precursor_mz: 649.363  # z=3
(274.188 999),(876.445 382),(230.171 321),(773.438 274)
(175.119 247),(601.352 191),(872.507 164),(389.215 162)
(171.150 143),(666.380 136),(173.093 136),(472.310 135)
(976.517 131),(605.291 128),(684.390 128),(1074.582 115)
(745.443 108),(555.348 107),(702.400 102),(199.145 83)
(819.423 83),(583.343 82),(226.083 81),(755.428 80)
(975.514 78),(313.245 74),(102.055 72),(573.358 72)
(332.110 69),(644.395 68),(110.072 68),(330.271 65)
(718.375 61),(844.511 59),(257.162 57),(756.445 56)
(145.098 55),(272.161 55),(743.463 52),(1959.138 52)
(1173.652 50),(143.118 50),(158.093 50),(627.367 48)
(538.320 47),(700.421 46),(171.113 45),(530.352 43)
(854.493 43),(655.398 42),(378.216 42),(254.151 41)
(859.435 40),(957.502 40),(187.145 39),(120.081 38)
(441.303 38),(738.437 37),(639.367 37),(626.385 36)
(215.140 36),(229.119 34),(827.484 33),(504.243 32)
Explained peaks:
102.055: a1
143.118: int AV-CO
145.098: int TA-CO
158.093: y1-NH3
171.113: int AV
171.150: int VV-CO
173.093: int TA
175.119: y1
187.145: int TI-CO
199.145: int VV
215.140: int TI
226.083: b2-H2O
230.171: whole tag
254.151: int TAV-H2O
257.162: y2-NH3
272.161: int TAV
274.188: y2
332.110: int TDD
378.216: b5-H2O^2+
389.215: y3
472.310: int NK(+229.16)
504.243: y4
530.352: int K(+229.16)TA
573.358: a3
583.343: b3-H2O
601.352: b3
605.291: y5
644.395: int NK(+229.16)TA
684.390: b4-H2O
702.400: b4
718.375: y6
745.443: a5
755.428: b5-H2O
773.438: b5
819.423: y7
844.511: a6
854.493: b6-H2O
872.507: b6
876.445: y8
957.502: y9-H2O
975.514: y9
1074.582: y10
1173.652: y11
Proposed peptide: ENK(+229.16)TAVVVGTITDDVR - 99%
Elemental formula: C80[13C]4H145N22[15N]O29; Theoretical neutral mass: 1945.0683 Da; Explained intensity: 81%; Taxon: Homo sapiens; Order taken from the database: E1-K3

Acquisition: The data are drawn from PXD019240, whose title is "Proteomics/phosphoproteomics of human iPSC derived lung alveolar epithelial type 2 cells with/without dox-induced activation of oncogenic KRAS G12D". Species sampled: Homo sapiens. The sample: strain: iPSC line with NKX2-1 GFP and SFTPC tdTomato reporters; material: iPSC-derived alveolar epithelial type 2 cells; genotype: doxycycline-inducible KRAS G12D in AAVS1; extract: whole proteome; tmt mix: doxycycline vs vehicle. Cleavage enzyme: trypsin. For these measurements the instrument was Q Exactive HF-X. Fragments with a clear isotope pattern were recalculated as singly charged ions.